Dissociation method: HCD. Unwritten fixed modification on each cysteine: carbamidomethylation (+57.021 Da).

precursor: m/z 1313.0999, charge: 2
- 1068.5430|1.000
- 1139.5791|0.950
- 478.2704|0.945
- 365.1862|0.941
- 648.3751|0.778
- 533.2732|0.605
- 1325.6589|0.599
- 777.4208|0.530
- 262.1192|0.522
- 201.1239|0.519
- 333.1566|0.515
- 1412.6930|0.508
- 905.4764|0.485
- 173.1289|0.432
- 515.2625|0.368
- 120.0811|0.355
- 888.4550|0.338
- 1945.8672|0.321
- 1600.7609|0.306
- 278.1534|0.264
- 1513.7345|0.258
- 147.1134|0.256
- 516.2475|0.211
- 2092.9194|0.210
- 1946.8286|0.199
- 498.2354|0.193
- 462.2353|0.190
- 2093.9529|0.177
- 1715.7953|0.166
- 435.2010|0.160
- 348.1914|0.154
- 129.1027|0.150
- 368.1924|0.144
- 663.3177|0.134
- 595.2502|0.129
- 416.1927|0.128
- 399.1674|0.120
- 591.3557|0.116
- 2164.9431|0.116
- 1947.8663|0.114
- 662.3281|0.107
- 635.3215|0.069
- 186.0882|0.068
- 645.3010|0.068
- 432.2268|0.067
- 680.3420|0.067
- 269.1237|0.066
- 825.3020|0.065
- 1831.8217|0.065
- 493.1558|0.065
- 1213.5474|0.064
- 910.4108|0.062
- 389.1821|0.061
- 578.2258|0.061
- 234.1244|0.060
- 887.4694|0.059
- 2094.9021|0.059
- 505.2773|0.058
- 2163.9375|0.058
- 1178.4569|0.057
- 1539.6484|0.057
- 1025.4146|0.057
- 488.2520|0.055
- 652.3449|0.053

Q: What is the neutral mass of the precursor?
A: With 1.00728 as the proton mass, (m/z − 1.00728) × 2 = 2624.185 Da.

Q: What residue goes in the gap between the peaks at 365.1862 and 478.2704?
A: gap=113.0842; residue=leucine or isoleucine (L/I); residue mass=113.0841

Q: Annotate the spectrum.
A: y1+ +K (147.1134) | y2+ +M (278.1534) | y3+ +S (365.1862) | y4+ +L (478.2704) | y5+ +I (591.3557) | y6+ +G (648.3751) | y7+ +E (777.4208) | y8+ +Q (905.4764) | y9+ +Y (1068.5430) | y10+ +A (1139.5791) | y11+ +W (1325.6589) | y12+ +S (1412.6930) | y13+ +T (1513.7345) | y14+ +S (1600.7609) | y15+ +D (1715.7953) | y17+ +DD (1945.8672) | y18+ +F (2092.9194) | b2+ +TV (201.1239) | b3+ +F (348.1914) | b4+ +N (462.2353) | b5+ +A (533.2732) | b6+ +F (680.3420) | b9+ +DDD (1025.4146) | y1-H2O+ (129.1027) | y8-H2O+ (887.4694) | y8-NH3+ (888.4550) | b5-H2O+ (515.2625) | b5-NH3+ (516.2475) | b6-H2O+ (662.3281) | b6-NH3+ (663.3177) | b14-H2O+ (1539.6484) | a2+ (173.1289) | a5+ (505.2773) | a6+ (652.3449) | int(NA) (186.0882) | int(FN-CO) (234.1244) | int(FN) (262.1192) | int(FNA) (333.1566) | int(VFNA) (432.2268) | int(FDDD) (493.1558) | imm F (120.0811)

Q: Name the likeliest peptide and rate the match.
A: TVFNAFDDDSTSWAYQEGILSMK
Chance of being right: 0.99

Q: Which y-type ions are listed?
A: y1, y2, y3, y4, y5, y6, y7, y8, y9, y10, y11, y12, y13, y14, y15, y17 and y18.